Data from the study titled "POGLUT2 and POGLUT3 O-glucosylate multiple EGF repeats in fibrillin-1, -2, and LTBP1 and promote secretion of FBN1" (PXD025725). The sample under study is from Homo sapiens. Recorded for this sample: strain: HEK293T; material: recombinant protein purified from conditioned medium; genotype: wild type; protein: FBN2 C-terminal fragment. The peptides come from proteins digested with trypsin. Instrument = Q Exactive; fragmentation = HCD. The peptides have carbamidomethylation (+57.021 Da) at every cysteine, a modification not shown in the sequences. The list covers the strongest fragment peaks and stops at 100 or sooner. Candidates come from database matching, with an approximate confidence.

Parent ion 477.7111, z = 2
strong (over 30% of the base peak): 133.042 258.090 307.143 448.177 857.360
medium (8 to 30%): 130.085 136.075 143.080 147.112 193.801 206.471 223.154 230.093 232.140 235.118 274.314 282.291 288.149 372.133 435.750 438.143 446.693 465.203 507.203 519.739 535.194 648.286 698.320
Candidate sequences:
* PCNYICK, probability 99%
Formula: C40H63N11O12S2; Theoretical neutral mass: 953.4099 Da; Matched intensity: 65%; Bonds covered: 6 of 6; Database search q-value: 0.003; Source protein: Fibrillin-2 (FBN2, P35556); Location: 2501-2507; Species: Homo sapiens; Precursor neutral mass: 953.408 Da
Peak labels:
147.112	y1
307.143	y2
857.360	y6
258.090	b2
372.133	b3
535.194	b4
648.286	b5
130.085	y1-NH3
230.093	a2
507.203	a4
438.143	int. CNY
133.042	Imm-C(cam)
136.075	Imm-Y